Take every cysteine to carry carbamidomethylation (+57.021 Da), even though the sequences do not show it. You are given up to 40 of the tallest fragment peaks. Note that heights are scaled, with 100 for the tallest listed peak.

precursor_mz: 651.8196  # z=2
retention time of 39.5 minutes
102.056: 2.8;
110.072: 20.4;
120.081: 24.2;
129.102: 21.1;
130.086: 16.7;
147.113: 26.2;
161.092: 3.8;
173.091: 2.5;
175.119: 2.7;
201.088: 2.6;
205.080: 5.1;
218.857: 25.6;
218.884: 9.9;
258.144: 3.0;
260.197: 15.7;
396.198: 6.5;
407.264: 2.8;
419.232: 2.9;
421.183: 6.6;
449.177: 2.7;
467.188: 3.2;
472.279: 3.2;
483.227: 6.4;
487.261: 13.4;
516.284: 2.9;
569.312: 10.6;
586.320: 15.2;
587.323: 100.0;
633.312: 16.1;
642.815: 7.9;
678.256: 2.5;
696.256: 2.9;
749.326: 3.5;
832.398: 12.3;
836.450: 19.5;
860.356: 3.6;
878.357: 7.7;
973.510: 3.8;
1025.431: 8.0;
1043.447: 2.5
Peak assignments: y1 +K (147.11), y2 +L (260.20), y3 +F (407.26), y8 (836.45), y9 +H (973.51), y9^2 (487.26), b2 +EA (201.09), b4 +EH (467.19), b7 +GGD (696.26), b10 +VTF (1043.45), y1-H2O (129.10), y1-NH3 (130.09), b4-H2O (449.18), b7-H2O (678.26), b9-H2O (878.36), b10-H2O (1025.43), a1 (102.06), a2 (173.09), precursor-H2O^2 (642.82), imm H (110.07), imm F (120.08)
Hits:
1) EAEHGGDVTFLK (0.99)
Modifications: none | Chemical formula: C57H87N15O20 | Calculated mass: 1301.6252 Da | Precursor mass error: -0.4 ppm | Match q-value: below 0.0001 | Protein's organism: Drosophila melanogaster | Precursor neutral mass: 1301.625 Da

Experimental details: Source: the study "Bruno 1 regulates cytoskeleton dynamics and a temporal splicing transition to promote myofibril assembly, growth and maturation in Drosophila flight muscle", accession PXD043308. Taxonomy: Drosophila melanogaster. Conditions of this sample: material: flight muscle. The peptides result from digestion with trypsin. Fragmentation was carried out by HCD, with Q Exactive HF as the instrument.